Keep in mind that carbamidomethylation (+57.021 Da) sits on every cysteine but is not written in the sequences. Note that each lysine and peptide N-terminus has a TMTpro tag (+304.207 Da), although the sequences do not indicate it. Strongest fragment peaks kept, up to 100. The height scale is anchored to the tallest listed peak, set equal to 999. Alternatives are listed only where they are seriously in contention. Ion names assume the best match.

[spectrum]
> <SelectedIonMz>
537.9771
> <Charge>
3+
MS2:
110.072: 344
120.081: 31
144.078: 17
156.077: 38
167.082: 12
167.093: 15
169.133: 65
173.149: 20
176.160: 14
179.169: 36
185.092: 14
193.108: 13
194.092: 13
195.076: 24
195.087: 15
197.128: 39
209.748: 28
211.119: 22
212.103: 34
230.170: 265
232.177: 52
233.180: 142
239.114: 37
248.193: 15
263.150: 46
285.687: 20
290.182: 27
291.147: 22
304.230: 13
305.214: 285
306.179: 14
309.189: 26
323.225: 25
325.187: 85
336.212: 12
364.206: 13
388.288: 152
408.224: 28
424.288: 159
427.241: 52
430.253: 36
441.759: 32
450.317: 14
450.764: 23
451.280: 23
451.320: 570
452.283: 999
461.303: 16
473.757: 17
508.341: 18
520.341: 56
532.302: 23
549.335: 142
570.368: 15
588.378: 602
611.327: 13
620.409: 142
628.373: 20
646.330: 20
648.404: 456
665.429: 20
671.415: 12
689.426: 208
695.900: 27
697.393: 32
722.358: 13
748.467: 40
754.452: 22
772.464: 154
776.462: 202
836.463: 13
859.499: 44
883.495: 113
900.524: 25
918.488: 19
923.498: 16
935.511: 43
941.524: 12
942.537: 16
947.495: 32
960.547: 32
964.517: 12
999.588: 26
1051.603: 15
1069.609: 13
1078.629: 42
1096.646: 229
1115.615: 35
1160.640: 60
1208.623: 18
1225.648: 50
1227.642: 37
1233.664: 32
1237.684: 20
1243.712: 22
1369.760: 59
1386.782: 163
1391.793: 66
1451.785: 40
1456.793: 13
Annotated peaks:
| m/z | ion |
|---|---|
| 110.072 | immonium H |
| 120.081 | immonium F |
| 169.133 | internal PV-CO |
| 197.128 | internal PV |
| 211.119 | internal TH-CO |
| 239.114 | internal TH |
| 305.214 | intact tag |
| 325.187 | internal PVQ |
| 336.212 | y3-H2O++ |
| 424.288 | a1 |
| 451.320 | y1 |
| 452.283 | b1 |
| 473.757 | y5-H2O++ |
| 532.302 | y6++ |
| 549.335 | b2 |
| 570.368 | y2-H2O |
| 588.378 | y2 |
| 620.409 | a3 |
| 648.404 | b3 |
| 671.415 | y3-H2O |
| 689.426 | y3 |
| 748.467 | a4 |
| 772.464 | y4-CH4SO |
| 776.462 | b4 |
| 836.463 | y4 |
| 859.499 | b5-CH4SO |
| 900.524 | y5-CH4SO |
| 923.498 | b5 |
| 947.495 | y5-NH3 |
| 960.547 | b6-CH4SO |
| 964.517 | y5 |
| 999.588 | y6-CH4SO |
| 1096.646 | y7-CH4SO |
| 1160.640 | y7 |
Candidate sequences:
1) FPVQM[Oxidation]THK - 0.99
Modifications: oxidation on M5
Elemental formula: C61[13C]14H120N14[15N]4O18S
Precursor error: -0.3 ppm
Share of listed intensity explained: 68%
Backbone bonds with an ion: 7 of 7
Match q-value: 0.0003
Species: Python bivittatus
Neutral mass: 1610.909 Da
Residues the ladder does not order: none

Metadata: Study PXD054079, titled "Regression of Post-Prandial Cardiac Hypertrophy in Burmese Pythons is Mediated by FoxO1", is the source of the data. Sample organism: Python bivittatus. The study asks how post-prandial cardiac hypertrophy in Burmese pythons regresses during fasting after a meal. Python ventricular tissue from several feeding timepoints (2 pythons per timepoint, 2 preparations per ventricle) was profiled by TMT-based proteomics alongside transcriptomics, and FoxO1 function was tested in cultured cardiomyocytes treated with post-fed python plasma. Conditions of this sample: material: heart ventricle tissue; mixed: pooled feeding timepoints (TMT multiplex). Peptides were generated by digestion with trypsin. What were the spectra measured on? Q Exactive HF-X. Peaks come from MaxQuant's processed lists, in which most multiply charged fragments are given as 1+.